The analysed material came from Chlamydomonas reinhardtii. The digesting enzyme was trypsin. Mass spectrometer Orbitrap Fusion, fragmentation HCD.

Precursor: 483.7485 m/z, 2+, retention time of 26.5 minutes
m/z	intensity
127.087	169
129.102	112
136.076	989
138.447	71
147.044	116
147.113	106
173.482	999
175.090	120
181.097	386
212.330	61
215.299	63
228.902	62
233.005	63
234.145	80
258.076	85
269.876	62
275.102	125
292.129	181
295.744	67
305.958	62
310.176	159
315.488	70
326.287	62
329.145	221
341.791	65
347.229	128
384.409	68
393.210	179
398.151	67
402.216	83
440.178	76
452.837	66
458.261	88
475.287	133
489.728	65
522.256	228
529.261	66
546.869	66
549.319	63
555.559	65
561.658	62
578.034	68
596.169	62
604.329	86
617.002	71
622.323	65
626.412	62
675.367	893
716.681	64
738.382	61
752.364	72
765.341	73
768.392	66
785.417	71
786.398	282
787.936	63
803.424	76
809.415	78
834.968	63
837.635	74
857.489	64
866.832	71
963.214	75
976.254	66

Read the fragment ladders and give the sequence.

Given a precursor m/z of 483.7485 and a charge of 2+, the neutral mass equals 965.482 Da.

y series from the C-terminal end, starting value H2O + H+ (19.018):
y1 147.113: +128.095 = K
y2 234.145: +87.032 = S
y3 347.229: +113.084 = L/I
y4 475.287: +128.058 = Q
y5 604.329: +129.042 = E
y6 675.367: +71.038 = A
y7 803.424: +128.057 = Q
Remainder from the last y ion to MH+: 163.07 = Y

The spectrum is assigned to YQAEQLSK, calculated mass 965.482 Da. The mass differences alone cannot distinguish L from I.

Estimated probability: 99%
Explained peaks: 129.102 y1-H2O, 136.076 immonium Y, 147.113 y1, 234.145 y2, 275.102 b2-NH3, 292.129 b2, 329.145 int QAE, 347.229 y3, 393.210 y7-H2O^2+, 402.216 y7^2+, 458.261 y4-NH3, 475.287 y4, 604.329 y5, 675.367 y6, 785.417 y7-H2O, 786.398 y7-NH3, 803.424 y7